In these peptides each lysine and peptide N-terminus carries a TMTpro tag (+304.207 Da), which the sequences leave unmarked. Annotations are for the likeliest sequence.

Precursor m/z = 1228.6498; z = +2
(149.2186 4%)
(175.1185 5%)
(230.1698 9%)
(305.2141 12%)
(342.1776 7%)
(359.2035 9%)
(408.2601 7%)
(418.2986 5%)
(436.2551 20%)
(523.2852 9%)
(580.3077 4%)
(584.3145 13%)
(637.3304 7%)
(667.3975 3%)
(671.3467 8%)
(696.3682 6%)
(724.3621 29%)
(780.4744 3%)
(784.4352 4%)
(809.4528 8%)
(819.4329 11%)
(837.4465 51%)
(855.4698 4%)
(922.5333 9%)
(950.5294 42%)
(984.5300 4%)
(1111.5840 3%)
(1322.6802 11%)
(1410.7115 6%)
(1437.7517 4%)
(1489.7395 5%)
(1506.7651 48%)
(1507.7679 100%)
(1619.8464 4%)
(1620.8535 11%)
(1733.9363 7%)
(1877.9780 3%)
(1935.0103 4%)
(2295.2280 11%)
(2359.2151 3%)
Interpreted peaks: b6+ (837.4465), y14+ (1506.7651), b7+ (950.5294), b5+ (724.3621), b1+ (436.2551), y5+ (584.3145), tag ion (305.2141), y12+ (1322.6802), b6-H2O+ (819.4329), b2+ (523.2852), a7+ (922.5333), y3+ (359.2035), a6+ (809.4528), y6+ (671.3467), y3-NH3+ (342.1776), a1+ (408.2601), b4+ (637.3304), a5+ (696.3682), y14-NH3+ (1489.7395), y1+ (175.1185), y8+ (855.4698), y15+ (1619.8464), b3+ (580.3077), y7+ (784.4352), y10+ (1111.5840)
Interpretation: MSGGSLIPSPNQQALSPQPSR - 0.99
PTMs: only the fixed ones
Elemental formula: C98[13C]7H175N29[15N]2O34S
Calculated mass: 2455.2814 Da
Mass error: +1.5 ppm
Matched intensity: 65%
Cleavages seen: 15 of 20
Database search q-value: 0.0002
Protein match: Mitochondrial antiviral-signaling protein (Mavs, Q8VCF0)
Protein positions: 171-191
Species: Mus musculus
Order not fixed by the main ion series: P8-S9, P10-N11, P17-Q18, P19-S20

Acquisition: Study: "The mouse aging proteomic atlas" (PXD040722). Derived from Mus musculus. The protein sample was treated with trypsin for digestion. Spectrometer: Orbitrap Fusion Lumos.